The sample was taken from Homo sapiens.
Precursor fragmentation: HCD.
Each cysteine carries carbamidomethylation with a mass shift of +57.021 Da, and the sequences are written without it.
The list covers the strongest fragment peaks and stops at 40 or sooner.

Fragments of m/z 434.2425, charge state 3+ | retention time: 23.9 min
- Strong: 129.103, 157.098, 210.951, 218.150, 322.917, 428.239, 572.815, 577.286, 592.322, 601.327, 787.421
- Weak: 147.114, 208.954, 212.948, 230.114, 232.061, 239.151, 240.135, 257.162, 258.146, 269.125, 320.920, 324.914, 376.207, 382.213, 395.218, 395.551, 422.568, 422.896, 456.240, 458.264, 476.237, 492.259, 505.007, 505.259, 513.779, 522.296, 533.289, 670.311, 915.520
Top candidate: VGTQKPLTEEAK
Reliability: very high, 99%
Other candidates: n/a
Molecular formula: C56H97N15O20; Calculated mass: 1299.7034 Da; Protein: E-selectin (SELE, P16581); Neutral mass: 1299.706 Da
Ion assignments:
y(11)^2 601.33
precursor-H2O^3 428.24
y(11)-H2O^2 592.32
y(7) 787.42
a(2) 129.10
y(10)^2 572.82
y(2) 218.15
b(2) 157.10
y(5) 577.29
y(9)-NH3^2 513.78
y(8) 915.52
int. TQ 230.11
y(1) 147.11
b(3)-H2O 240.14
y(8)^2 458.26
y(4) 476.24
y(10)^3 382.21
int. QK 257.16
y(9)^2 522.30
b(10)-H2O^2 533.29
b(3) 258.15